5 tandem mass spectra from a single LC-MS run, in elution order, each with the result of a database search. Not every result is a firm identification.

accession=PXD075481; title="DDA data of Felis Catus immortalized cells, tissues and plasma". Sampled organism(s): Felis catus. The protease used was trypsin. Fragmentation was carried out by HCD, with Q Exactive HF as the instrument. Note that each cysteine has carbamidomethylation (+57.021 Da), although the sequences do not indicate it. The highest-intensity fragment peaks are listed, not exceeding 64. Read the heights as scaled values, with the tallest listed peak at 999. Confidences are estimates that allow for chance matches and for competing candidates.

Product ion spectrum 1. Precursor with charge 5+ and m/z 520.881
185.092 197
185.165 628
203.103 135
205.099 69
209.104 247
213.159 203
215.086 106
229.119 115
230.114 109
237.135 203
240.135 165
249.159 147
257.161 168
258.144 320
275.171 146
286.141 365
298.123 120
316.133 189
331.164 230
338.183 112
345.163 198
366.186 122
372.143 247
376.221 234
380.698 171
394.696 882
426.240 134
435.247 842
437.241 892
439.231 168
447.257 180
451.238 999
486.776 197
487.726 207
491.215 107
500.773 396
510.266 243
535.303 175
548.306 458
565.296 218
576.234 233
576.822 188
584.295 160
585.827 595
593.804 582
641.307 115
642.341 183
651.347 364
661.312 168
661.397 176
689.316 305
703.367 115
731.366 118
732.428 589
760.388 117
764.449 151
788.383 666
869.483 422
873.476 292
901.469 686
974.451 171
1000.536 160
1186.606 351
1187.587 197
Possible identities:
  VIHD[-18.0106]HFGIVEGLMTTVHAITATQK (0.85)
Mods: dehydration on D4 | Monoisotopic mass: 2599.3581 Da
What each peak is: y2+ 275.171 | y3+ 376.221 | y4+ 447.257 | y5+ 548.306 | y6+ 661.397 | y7+ 732.428 | y8+ 869.483 | y8++ 435.247 | y10++ 535.303 | y11++ 585.827 | y12++ 651.347 | b2+ 213.159 | b5+ 584.295 | b6+ 731.366 | b6++ 366.186 | b7+ 788.383 | b7++ 394.696 | b8+ 901.469 | b8++ 451.238 | b9+ 1000.536 | b9++ 500.773 | b10++ 565.296 | b11+ 1186.606 | b11++ 593.804 | y2-H2O+ 257.161 | y2-NH3+ 258.144 | y8-H2O++ 426.240 | y11-H2O++ 576.822 | y12-H2O++ 642.341 | a2+ 185.165 | a6+ 703.367 | a7+ 760.388 | a8+ 873.476 | int TT-H2O 185.092 | int TT 203.103 | int FG 205.099 | int HA 209.104 | int VE 229.119 | int TQ 230.114 | int VH 237.135 | int VEG 286.141 | int TVH 338.183 | int HD[-18.0106]H 372.143 | int TTVH 439.231

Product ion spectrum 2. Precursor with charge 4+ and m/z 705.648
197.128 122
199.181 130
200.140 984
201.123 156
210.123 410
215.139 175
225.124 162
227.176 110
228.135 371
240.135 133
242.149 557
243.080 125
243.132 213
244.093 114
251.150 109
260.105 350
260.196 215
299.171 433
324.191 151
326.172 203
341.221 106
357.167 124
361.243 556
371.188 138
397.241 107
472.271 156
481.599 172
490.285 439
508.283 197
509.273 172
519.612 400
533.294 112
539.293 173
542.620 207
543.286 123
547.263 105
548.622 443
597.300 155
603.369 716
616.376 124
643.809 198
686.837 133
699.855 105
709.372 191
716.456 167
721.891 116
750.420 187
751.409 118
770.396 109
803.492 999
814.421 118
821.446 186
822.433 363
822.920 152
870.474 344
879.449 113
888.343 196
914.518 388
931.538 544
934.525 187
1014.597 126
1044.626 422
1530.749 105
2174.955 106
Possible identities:
  QVIQGLEALKN[+0.9840]EHNSILQSLLETLK (0.35)
  QVIQGLEALKNEHN[+0.9840]SILQSLLETLK (0.30)
  QVIQGLEALKNEHNSILQSLLETLK as its M+1 isotope (0.30)
What each peak is (first sequence): y2+ 260.196 | y3+ 361.243 | y4+ 490.285 | y5+ 603.369 | y6+ 716.456 | y7+ 803.492 | y8+ 931.538 | y9+ 1044.626 | y15++ 870.474 | y16++ 934.525 | b2+ 228.135 | b3+ 341.221 | y4-H2O+ 472.271 | y8-NH3+ 914.518 | b2-H2O+ 210.123 | b3-NH3+ 324.191 | b5-H2O+ 508.283 | b5-NH3+ 509.273 | b7-H2O+ 750.420 | b7-NH3+ 751.409 | b8-H2O+ 821.446 | b8-NH3+ 822.433 | b15-H2O++ 822.920 | b16-H2O++ 879.449 | a2+ 200.140 | int TL-H2O 197.128 | int IL-CO 199.181 | int SI 201.123 | int TL 215.139 | int LE-H2O 225.124 | int IL 227.176 | int IQ 242.149 | int LE 243.132 | int IQG 299.171

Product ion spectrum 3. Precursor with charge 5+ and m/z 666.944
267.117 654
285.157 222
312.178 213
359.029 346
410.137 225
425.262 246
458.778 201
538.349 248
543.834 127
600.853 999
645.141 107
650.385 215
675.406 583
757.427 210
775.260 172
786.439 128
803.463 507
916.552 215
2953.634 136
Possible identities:
  YMDSYDIVLEKDETLDVVNGLLQHILHR as its M+2 isotope (0.90)
Mods: none | Monoisotopic mass: 3327.6809 Da
What each peak is: y2+ 312.178 | y3+ 425.262 | y4+ 538.349 | y5+ 675.406 | y6+ 803.463 | y7+ 916.552 | y7++ 458.778 | y9++ 543.834 | y10++ 600.853 | y11++ 650.385 | y13++ 757.427 | b3+ 410.137 | b6+ 775.260 | y6-NH3+ 786.439 | a2+ 267.117 | int NGL 285.157

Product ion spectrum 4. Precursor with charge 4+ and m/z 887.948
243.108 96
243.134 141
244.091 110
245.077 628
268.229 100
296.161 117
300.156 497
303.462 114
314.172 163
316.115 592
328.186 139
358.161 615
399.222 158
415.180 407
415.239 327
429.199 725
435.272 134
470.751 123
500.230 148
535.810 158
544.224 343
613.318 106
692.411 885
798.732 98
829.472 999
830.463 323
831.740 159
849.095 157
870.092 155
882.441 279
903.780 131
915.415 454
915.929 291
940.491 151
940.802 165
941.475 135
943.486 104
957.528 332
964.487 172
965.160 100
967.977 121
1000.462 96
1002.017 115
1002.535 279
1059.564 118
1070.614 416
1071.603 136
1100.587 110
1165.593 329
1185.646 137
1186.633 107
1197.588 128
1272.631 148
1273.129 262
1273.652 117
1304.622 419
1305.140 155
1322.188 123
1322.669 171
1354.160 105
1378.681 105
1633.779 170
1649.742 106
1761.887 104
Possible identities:
  DLADELALVDVM[+15.9949]EDKLKGEMMDLQHGSLFLR as its M+1 isotope (0.95)
Mods: oxidation on M12 | Monoisotopic mass: 3546.7408 Da
What each peak is: y3+ 435.272 | y6+ 692.411 | y7+ 829.472 | y7++ 415.239 | y8+ 957.528 | y9+ 1070.614 | y9++ 535.810 | y10+ 1185.646 | y14+ 1633.779 | y15+ 1761.887 | y17++ 1002.017 | y18++ 1059.564 | y20++ 1197.588 | y20+++ 798.732 | y21+++ 831.740 | y22++ 1304.622 | y22+++ 870.092 | y23++ 1354.160 | y24+++ 940.802 | y25+++ 964.487 | b3+ 300.156 | b4+ 415.180 | b5+ 544.224 | b9+ 940.491 | y8-NH3++ 470.751 | y20-CH4SO++ 1165.593 | y22-CH4SO++ 1272.631 | int EL 243.134 | int DE 245.077 | int ELA-H2O 296.161 | int ELA 314.172 | int ADE 316.115 | int LVD 328.186 | int DEL 358.161 | int ALVD 399.222 | int LADE 429.199 | y22-CH4SO++ iso1 1273.129

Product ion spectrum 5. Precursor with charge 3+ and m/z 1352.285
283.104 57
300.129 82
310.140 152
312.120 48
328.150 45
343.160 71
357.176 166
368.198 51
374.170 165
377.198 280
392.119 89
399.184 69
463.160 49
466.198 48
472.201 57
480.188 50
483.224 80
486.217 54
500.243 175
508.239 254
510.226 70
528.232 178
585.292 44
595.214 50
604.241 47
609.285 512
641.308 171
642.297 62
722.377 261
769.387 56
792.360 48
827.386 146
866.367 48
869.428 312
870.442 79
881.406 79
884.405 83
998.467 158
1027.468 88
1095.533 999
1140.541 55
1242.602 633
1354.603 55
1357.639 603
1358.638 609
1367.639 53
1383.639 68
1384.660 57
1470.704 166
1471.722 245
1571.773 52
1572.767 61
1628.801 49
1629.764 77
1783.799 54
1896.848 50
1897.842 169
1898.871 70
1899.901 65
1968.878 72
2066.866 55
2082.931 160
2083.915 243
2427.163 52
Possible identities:
  SLGQNPTEAELRDMVGEIDRDGN[+0.9840]GSVDFPEFLGMMAR (0.30)
  SLGQNPTEAELRDMVGEIDRDGNGSVDFPEFLGMMAR as its M+1 isotope (0.30)
The extra dalton could be deamidation or an isotope peak.
What each peak is (first sequence): y3+ 377.198 | y4+ 508.239 | b5+ 500.243 | b8+ 827.386 | b10+ 1027.468 | b11+ 1140.541 | b4-H2O+ 368.198 | b5-NH3+ 483.224 | b9-NH3+ 881.406 | b35-NH3++ 1896.848